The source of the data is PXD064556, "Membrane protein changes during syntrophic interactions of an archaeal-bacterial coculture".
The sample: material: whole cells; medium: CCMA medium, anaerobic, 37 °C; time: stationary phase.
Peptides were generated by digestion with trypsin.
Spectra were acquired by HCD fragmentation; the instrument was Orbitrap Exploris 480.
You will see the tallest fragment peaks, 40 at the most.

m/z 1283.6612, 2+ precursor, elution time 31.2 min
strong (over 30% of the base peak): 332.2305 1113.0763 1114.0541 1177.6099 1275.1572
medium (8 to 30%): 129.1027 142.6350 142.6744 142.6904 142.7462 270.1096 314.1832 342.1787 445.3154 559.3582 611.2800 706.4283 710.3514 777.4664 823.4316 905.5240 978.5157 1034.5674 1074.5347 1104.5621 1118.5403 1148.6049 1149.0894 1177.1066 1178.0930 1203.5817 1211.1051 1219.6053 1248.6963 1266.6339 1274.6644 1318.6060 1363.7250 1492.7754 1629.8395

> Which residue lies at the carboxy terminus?
Lysine, written K.

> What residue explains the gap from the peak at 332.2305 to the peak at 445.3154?
For a gap of 113.0849, the match is leucine or isoleucine (L/I), with residue mass 113.0841.

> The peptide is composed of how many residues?
It contains 25 residues.

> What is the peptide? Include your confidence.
{"GGVGAPGDVLNHEDTLEQAFNIGKK": 0.99}

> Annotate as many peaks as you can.
y1-H2O (129.1027), internal-PGD (270.1096), a5 (314.1832), y3 (332.2305), b5 (342.1787), y4 (445.3154), y5 (559.3582), b8 (611.2800), y6 (706.4283), b9 (710.3514), y7 (777.4664), b10 (823.4316), y8 (905.5240), y17²⁺ (978.5157), y9 (1034.5674), b12 (1074.5347), y20-NH3²⁺ (1104.5621), y20²⁺ (1113.0763), y22²⁺ (1177.1066), y22²⁺ M+1 (1177.6099), b13 (1203.5817), y11 (1248.6963), b14 (1318.6060), y12 (1363.7250), y13 (1492.7754), y14 (1629.8395)

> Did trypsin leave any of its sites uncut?
missed=1; after K24.

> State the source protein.
Iron-sulfur flavoprotein-related (MMP0500, Q6LZX3, Methanococcus maripaludis), residues 156 to 180.

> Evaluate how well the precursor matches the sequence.
Calculated m/z: 1283.6484; error: +9.9 ppm.

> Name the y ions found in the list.
y3, y4, y5, y6, y7, y8, y9, y11, y12, y13, y14, y17, y20 and y22.